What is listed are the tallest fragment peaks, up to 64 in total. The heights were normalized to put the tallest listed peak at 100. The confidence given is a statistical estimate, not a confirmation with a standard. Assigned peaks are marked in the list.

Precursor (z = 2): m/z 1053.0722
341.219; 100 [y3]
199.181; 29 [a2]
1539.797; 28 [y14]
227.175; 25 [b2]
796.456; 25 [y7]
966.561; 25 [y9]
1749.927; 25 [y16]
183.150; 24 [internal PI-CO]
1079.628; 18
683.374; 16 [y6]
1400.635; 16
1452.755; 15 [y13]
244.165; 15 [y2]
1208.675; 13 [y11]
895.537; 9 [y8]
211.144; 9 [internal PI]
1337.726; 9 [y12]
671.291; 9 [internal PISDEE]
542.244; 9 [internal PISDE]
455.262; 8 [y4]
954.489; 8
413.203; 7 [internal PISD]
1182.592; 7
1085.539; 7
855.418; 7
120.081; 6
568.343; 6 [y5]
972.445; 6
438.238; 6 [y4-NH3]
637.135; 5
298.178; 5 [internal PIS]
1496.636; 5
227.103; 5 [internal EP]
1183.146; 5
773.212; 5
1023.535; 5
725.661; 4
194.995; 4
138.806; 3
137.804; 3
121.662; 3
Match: LLEPISDEELAVLDLNPPK
Probability: 99%
Elemental formula: C95H157N21O32 | Calculated monoisotopic mass: 2104.1304 Da | Error: -0.2 ppm | Matched intensity: 79% | Cleavages seen: 14 of 18 | Residues whose order the peaks leave open: P4-I5, E9-L10, P18-K19

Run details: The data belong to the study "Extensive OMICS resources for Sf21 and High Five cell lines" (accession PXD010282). Organisms in this study: Spodoptera frugiperda and Trichoplusia ni. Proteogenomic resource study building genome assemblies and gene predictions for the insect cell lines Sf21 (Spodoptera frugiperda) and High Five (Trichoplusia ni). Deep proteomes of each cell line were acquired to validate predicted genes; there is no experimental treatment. Experimental condition: strain: High Five; material: cells; extract: tryptic peptides, high pH reversed-phase prefractionated; method: MaxQuant Andromeda peak list, HCD FTMS. Proteins were digested with trypsin. Multiply charged fragments may be listed at their singly charged m/z, since the data were charge-deconvoluted.